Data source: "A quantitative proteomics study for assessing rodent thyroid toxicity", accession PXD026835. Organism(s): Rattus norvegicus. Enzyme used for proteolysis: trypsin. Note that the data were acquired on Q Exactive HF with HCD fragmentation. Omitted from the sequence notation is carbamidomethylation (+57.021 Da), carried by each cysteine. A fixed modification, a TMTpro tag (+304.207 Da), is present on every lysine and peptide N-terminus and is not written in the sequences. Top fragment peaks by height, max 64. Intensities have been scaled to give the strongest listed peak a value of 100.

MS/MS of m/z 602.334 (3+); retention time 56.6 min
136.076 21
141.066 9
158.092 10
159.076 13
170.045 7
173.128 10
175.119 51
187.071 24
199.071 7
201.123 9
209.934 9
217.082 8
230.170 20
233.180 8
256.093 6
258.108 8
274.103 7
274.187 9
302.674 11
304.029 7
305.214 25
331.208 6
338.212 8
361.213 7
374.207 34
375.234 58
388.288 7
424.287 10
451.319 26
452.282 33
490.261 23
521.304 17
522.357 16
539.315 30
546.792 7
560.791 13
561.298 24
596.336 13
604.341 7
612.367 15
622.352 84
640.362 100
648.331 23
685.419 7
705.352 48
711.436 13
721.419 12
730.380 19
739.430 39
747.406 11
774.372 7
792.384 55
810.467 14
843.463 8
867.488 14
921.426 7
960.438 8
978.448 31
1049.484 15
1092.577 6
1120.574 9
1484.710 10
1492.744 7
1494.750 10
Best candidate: GRNDLMEYAK
Posterior probability: 0.90
Modifications: only the fixed ones
Monoisotopic mass: 1803.9798 Da
Protein: Argininosuccinate synthase (Ass1, P09034)
Protein positions: 156-165
Precursor neutral mass: 1803.980 Da
Order not shown by the fragments: G1-D4, L5-E7
Peaks accounted for: y1 = 451.319; y2 = 522.357; y3 = 685.419; b4 = 747.406; b4(2+) = 374.207; b7 = 1120.574; b7(2+) = 560.791; b4-17 = 730.380; b5-17 = 843.463; a7 = 1092.577; imm. Y = 136.076; whole tag = 305.214